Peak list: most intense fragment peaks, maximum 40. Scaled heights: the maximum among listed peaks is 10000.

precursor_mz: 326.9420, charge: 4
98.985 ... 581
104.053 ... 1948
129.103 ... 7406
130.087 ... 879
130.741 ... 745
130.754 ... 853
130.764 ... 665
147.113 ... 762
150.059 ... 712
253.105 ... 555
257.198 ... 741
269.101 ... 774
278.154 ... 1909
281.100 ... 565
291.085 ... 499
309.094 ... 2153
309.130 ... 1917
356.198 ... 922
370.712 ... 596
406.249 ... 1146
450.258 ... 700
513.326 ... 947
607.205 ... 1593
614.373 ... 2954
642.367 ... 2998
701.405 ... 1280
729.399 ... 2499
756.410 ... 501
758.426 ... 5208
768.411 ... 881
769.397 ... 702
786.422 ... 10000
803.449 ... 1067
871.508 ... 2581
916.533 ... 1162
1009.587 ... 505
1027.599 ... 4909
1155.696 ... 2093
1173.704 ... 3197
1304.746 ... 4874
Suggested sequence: RRISESGIKKM
Confidence: 99%
Formula: C54H101N19O16S; Mass error: -0.4 ppm; Bond coverage: 7 of 10; Species: Homo sapiens; Precursor neutral mass: 1303.739 Da; Order not shown by the fragments: R1-S4
Labelled peaks:
104.053  M immonium
150.059  y1
257.198  internal-KK
278.154  y2
356.198  b6-H2O++
406.249  y3
450.258  b8++
513.326  b4
614.373  a5
642.367  b5
701.405  a6
729.399  b6
758.426  a7
768.411  b7-H2O
769.397  b7-NH3
786.422  b7
1009.587  b9-H2O
1027.599  b9
1155.696  b10
1304.746  parent

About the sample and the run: The sample originates from Homo sapiens. Sample details: material: ovarian tumor tissue; clinical group: high-grade serous ovarian carcinoma; extract: MHC class I immunoprecipitated peptides (W6/32). The peptides were analyzed without enzymatic digestion. Instrument = Q Exactive HF.